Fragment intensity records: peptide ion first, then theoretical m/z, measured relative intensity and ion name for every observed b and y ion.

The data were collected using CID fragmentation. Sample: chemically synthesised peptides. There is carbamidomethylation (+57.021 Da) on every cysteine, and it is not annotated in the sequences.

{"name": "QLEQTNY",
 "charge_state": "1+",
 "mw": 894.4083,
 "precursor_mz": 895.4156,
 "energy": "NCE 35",
 "moz": [296.124, 371.193, 397.172, 499.251, 525.230, 600.299, 654.273, 714.342, 767.357],
 "RelativeIntensity": [5, 19, 18, 33, 36, 52, 29, 100, 12],
 "ann": ["y2", "b3", "y3", "b4", "y4", "b5", "y5", "b6", "y6"]}

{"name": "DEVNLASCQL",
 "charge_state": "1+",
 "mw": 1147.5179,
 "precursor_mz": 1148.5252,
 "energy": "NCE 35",
 "moz": [420.191, 458.188, 507.223, 571.272, 578.260, 642.309, 691.344, 729.341, 805.387, 889.372, 904.456, 1017.431, 1033.498],
 "RelativeIntensity": [5, 2, 9, 9, 14, 26, 14, 15, 23, 25, 26, 100, 9],
 "ann": ["y3", "b4", "y4", "b5", "y5", "b6", "y6", "b7", "y7", "b8", "y8", "b9", "y9"]}

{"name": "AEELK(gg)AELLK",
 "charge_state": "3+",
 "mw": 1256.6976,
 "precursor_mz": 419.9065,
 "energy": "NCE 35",
 "moz": [147.113, 201.087, 260.197, 287.184, 330.130, 343.179, 373.281, 378.698, 408.253, 443.214, 464.795, 499.761, 502.324, 529.316, 556.303, 573.361, 593.838, 685.352, 756.389, 815.499, 885.431, 998.515],
 "RelativeIntensity": [9, 62, 12, 9, 24, 30, 31, 10, 71, 42, 41, 4, 30, 99, 12, 100, 14, 6, 2, 2, 2, 3],
 "ann": ["y1", "b2", "y2", "y5 2+", "b3", "b5 2+", "y3", "b6 2+", "y6 2+", "b4", "y7 2+", "b8 2+", "y4", "y8 2+", "b9 2+", "y5", "y9 2+", "b5", "b6", "y6", "b7", "b8"]}

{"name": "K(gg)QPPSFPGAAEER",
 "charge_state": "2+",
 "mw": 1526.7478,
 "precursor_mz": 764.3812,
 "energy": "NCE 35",
 "moz": [304.162, 371.204, 504.241, 530.757, 579.283, 652.341, 729.353, 799.410, 876.421, 963.453, 1060.506, 1157.559, 1224.601],
 "RelativeIntensity": [2, 24, 1, 1, 65, 1, 12, 7, 2, 2, 4, 100, 1],
 "ann": ["y2", "b2", "y4", "y10 2+", "y11 2+", "b5", "y7", "b6", "y8", "y9", "y10", "y11", "b11"]}

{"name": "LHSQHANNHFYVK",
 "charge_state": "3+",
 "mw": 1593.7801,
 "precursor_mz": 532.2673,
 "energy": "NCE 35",
 "moz": [246.181, 251.150, 302.154, 337.672, 338.182, 347.190, 394.694, 404.211, 409.245, 451.715, 461.233, 466.241, 496.751, 520.244, 556.313, 565.281, 593.779, 603.300, 629.310, 672.826, 674.337, 675.310, 693.372, 724.845, 741.355, 788.380, 807.415, 921.458, 992.495],
 "RelativeIntensity": [2, 20, 2, 2, 3, 2, 5, 4, 5, 7, 2, 5, 22, 49, 3, 9, 5, 3, 4, 100, 4, 16, 4, 26, 7, 3, 3, 3, 1],
 "ann": ["y2", "b2", "b5 2+", "b6 2+", "b3", "y5 2+", "b7 2+", "y6 2+", "y3", "b8 2+", "y7 2+", "b4", "y8 2+", "b9 2+", "y4", "y9 2+", "b10 2+", "b5", "y10 2+", "y11 2+", "b6", "b11 2+", "y5", "b12 2+", "y12 2+", "b7", "y6", "y7", "y8"]}

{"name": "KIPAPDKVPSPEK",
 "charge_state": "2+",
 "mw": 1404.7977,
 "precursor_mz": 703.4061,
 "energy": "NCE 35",
 "moz": [242.186, 373.208, 410.276, 460.240, 498.772, 534.290, 557.293, 582.817, 622.356, 630.353, 639.359, 656.361, 784.456, 849.519, 996.536, 1033.604, 1067.573, 1164.626, 1259.699, 1277.710],
 "RelativeIntensity": [4, 4, 2, 1, 39, 5, 12, 100, 4, 9, 47, 3, 6, 5, 22, 2, 2, 42, 1, 1],
 "ann": ["b2", "y3", "b4", "y4", "y9 2+", "y10 2+", "y5", "y11 2+", "b6", "b12 2+", "y12 2+", "y6", "y7", "b8", "y9", "b10", "y10", "y11", "b12", "y12"]}

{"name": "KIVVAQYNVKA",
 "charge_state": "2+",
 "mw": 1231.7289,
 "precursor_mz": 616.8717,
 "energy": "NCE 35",
 "moz": [218.150, 242.186, 256.184, 317.218, 320.213, 341.255, 361.695, 397.214, 431.261, 440.323, 446.748, 458.766, 496.282, 508.300, 511.360, 552.824, 572.348, 594.325, 639.419, 722.383, 793.420, 802.482, 892.489, 916.525, 991.557, 1015.594, 1104.641],
 "RelativeIntensity": [11, 14, 3, 7, 2, 23, 4, 2, 10, 27, 3, 7, 2, 15, 59, 7, 9, 26, 13, 17, 59, 13, 51, 16, 94, 100, 56],
 "ann": ["y2", "b2", "b5 2+", "y3", "b6 2+", "b3", "y6 2+", "y7 2+", "y4", "b4", "y8 2+", "b8 2+", "y9 2+", "b9 2+", "b5", "y10 2+", "b10 2+", "y5", "b6", "y6", "y7", "b7", "y8", "b8", "y9", "b9", "y10"]}

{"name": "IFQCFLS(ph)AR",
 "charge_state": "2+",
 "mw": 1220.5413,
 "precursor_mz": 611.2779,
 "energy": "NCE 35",
 "moz": [175.119, 246.156, 261.160, 263.623, 337.157, 389.218, 413.154, 417.172, 481.202, 526.238, 549.249, 554.736, 673.307, 696.317, 809.401, 833.338, 961.396, 976.400, 1047.437, 1108.465],
 "RelativeIntensity": [4, 31, 18, 1, 1, 16, 40, 5, 41, 100, 18, 31, 16, 13, 20, 26, 8, 1, 2, 2],
 "ann": ["y1", "y2", "b2", "y4 2+", "y5 2+", "b3", "y3", "y6 2+", "y7 2+", "y4", "b4", "y8 2+", "y5", "b5", "b6", "y6", "y7", "b7", "b8", "y8"]}

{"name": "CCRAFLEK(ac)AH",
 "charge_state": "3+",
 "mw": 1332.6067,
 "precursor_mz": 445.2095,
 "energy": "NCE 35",
 "moz": [156.077, 199.113, 227.114, 239.088, 263.635, 274.607, 320.177, 321.069, 348.141, 393.711, 397.219, 404.683, 429.229, 469.205, 477.170, 507.280, 526.262, 548.207, 554.257, 587.295, 589.776, 639.346, 695.275, 786.414, 808.359, 857.452, 937.402],
 "RelativeIntensity": [10, 6, 16, 6, 6, 11, 28, 2, 53, 11, 46, 51, 27, 9, 9, 16, 100, 24, 14, 16, 10, 62, 38, 5, 9, 1, 1],
 "ann": ["y1", "y3 2+", "y2", "b3 2+", "y4 2+", "b4 2+", "y5 2+", "b2", "b5 2+", "y6 2+", "y3", "b6 2+", "y7 2+", "b7 2+", "b3", "y8 2+", "y4", "b4", "b8 2+", "y9 2+", "b9 2+", "y5", "b5", "y6", "b6", "y7", "b7"]}

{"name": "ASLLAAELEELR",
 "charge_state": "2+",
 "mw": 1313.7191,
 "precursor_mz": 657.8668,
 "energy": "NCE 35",
 "moz": [272.160, 288.203, 385.245, 417.246, 456.282, 522.290, 527.319, 546.288, 578.832, 622.348, 769.445, 788.415, 859.452, 898.488, 930.489, 1027.531, 1043.573, 1140.615, 1156.657],
 "RelativeIntensity": [11, 23, 22, 54, 34, 5, 27, 73, 20, 2, 38, 57, 100, 36, 82, 24, 17, 27, 2],
 "ann": ["b3", "y2", "b4", "y3", "b5", "y9 2+", "b6", "y4", "y10 2+", "y11 2+", "b8", "y6", "y7", "b9", "y8", "b10", "y9", "b11", "y10"]}

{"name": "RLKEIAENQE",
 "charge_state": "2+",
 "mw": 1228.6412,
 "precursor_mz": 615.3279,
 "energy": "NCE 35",
 "moz": [270.192, 276.119, 356.229, 390.162, 398.287, 420.751, 477.772, 519.205, 527.330, 537.277, 541.801, 590.242, 640.414, 703.326, 711.451, 832.368, 840.494, 954.537, 960.463, 1073.547, 1082.595],
 "RelativeIntensity": [10, 12, 12, 22, 31, 36, 17, 29, 51, 7, 100, 34, 66, 10, 54, 5, 85, 73, 7, 2, 12],
 "ann": ["b2", "y2", "b6 2+", "y3", "b3", "b7 2+", "b8 2+", "y4", "b4", "y9 2+", "b9 2+", "y5", "b5", "y6", "b6", "y7", "b7", "b8", "y8", "y9", "b9"]}

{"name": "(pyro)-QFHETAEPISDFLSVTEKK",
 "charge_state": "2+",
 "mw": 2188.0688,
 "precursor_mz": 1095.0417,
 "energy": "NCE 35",
 "moz": [396.167, 505.298, 525.209, 604.366, 626.257, 691.398, 697.294, 749.846, 782.417, 804.483, 826.337, 897.462, 923.389, 951.551, 957.941, 965.991, 1021.989, 1036.473, 1066.578, 1123.505, 1153.610, 1238.532, 1266.694, 1363.747, 1385.601, 1492.789, 1498.685, 1563.826, 1585.717, 1664.874, 1684.785, 1785.833, 1793.917, 1914.876],
 "RelativeIntensity": [13, 7, 20, 2, 16, 7, 15, 1, 1, 4, 59, 2, 3, 20, 2, 7, 2, 7, 6, 1, 15, 13, 2, 100, 5, 18, 10, 13, 2, 14, 2, 1, 3, 4],
 "ann": ["b3", "y4", "b4", "y5", "b5", "y6", "b6", "b13 2+", "y14 2+", "y7", "b7", "y16 2+", "b8", "y8", "b17 2+", "y17 2+", "b18 2+", "b9", "y9", "b10", "y10", "b11", "y11", "y12", "b12", "y13", "b13", "y14", "b14", "y15", "b15", "b16", "y16", "b17"]}

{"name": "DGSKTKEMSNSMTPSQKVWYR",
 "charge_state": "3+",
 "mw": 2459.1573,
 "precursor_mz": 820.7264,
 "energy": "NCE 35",
 "moz": [338.182, 373.688, 388.183, 439.208, 483.761, 489.230, 524.262, 532.288, 583.261, 617.325, 623.330, 648.782, 691.848, 699.305, 746.368, 747.832, 748.869, 751.425, 791.348, 792.385, 857.906, 877.408, 879.484, 919.425, 922.427, 964.440, 966.516, 968.959, 986.474, 1036.998, 1061.998, 1063.568, 1078.483, 1101.046, 1143.530, 1144.562, 1164.616, 1165.515, 1295.656, 1296.556, 1382.688, 1397.604],
 "RelativeIntensity": [4, 2, 4, 1, 5, 6, 23, 32, 17, 5, 18, 5, 10, 8, 5, 7, 7, 17, 7, 19, 12, 7, 11, 6, 24, 2, 8, 6, 18, 40, 5, 100, 5, 2, 8, 4, 18, 13, 5, 10, 4, 8],
 "ann": ["y2", "b7 2+", "b4", "b8 2+", "y7 2+", "b5", "y3", "y8 2+", "b11 2+", "b6", "y4", "b12 2+", "y11 2+", "b13 2+", "b7", "b14 2+", "y12 2+", "y5", "b15 2+", "y13 2+", "y14 2+", "b8", "y6", "b17 2+", "y15 2+", "b9", "y7", "b18 2+", "y16 2+", "y17 2+", "b19 2+", "y8", "b10", "y18 2+", "b20 2+", "y19 2+", "y9", "b11", "y10", "b12", "y11", "b13"]}

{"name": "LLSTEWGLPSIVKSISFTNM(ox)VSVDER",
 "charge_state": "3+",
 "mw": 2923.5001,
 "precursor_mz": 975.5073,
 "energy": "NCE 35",
 "moz": [304.162, 419.188, 483.221, 518.257, 533.745, 544.298, 605.289, 607.280, 650.796, 704.357, 707.338, 712.911, 730.377, 750.854, 756.427, 787.398, 812.969, 814.901, 851.393, 856.485, 864.435, 900.483, 920.977, 930.019, 964.493, 965.436, 997.535, 1013.020, 1037.565, 1066.483, 1069.562, 1084.567, 1098.073, 1111.082, 1160.616, 1191.112, 1197.651, 1204.133, 1213.552, 1253.667, 1255.633, 1296.720, 1300.584, 1306.157, 1311.180, 1349.673, 1375.702, 1413.668, 1424.815, 1500.700, 1624.931, 1711.963, 1859.031],
 "RelativeIntensity": [5, 6, 1, 2, 1, 7, 16, 6, 3, 14, 2, 7, 22, 4, 3, 8, 5, 7, 5, 4, 15, 22, 8, 3, 5, 15, 2, 100, 4, 17, 18, 3, 83, 5, 15, 73, 6, 3, 11, 6, 7, 3, 33, 12, 3, 44, 8, 3, 1, 3, 3, 1, 1],
 "ann": ["y2", "y3", "y8 2+", "y4", "y9 2+", "b5", "y5", "y10 2+", "y11 2+", "y6", "y12 2+", "b13 2+", "b6", "y13 2+", "b14 2+", "b7", "b15 2+", "y14 2+", "y7", "b16 2+", "y15 2+", "b8", "y16 2+", "b17 2+", "y17 2+", "y8", "b9", "y18 2+", "b19 2+", "y9", "y19 2+", "b10", "y20 2+", "b20 2+", "b21 2+", "y21 2+", "b11", "b22 2+", "y10", "b23 2+", "y22 2+", "b12", "y11", "y23 2+", "b24 2+", "y24 2+", "b25 2+", "y12", "b13", "y13", "b15", "b16", "b17"]}